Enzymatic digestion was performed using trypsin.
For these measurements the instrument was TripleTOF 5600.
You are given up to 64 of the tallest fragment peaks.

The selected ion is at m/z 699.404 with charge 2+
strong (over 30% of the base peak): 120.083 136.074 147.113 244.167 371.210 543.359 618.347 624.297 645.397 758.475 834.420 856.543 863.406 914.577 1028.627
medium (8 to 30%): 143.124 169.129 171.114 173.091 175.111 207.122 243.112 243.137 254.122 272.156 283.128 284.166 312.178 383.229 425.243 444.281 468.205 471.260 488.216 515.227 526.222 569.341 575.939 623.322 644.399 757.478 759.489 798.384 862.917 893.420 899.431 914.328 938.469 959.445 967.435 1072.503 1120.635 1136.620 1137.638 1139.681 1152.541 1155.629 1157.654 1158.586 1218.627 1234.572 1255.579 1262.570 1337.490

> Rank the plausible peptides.
AGLENGVLTVTVPK
Posterior probability: 0.99

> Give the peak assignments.
147.113 y1
244.167 y2
444.281 y4
468.205 b5-NH3
543.359 y5
623.322 b7-H2O
624.297 b7-NH3
644.399 y6
757.478 y7
856.543 y8
1136.620 b12-H2O

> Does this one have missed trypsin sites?
The peptide contains none.

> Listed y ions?
y1, y2, y4, y5, y6, y7 and y8.

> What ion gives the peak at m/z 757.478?
At m/z 757.478: y7, corresponding to the last 7 residues (LTVTVPK), charge 1+.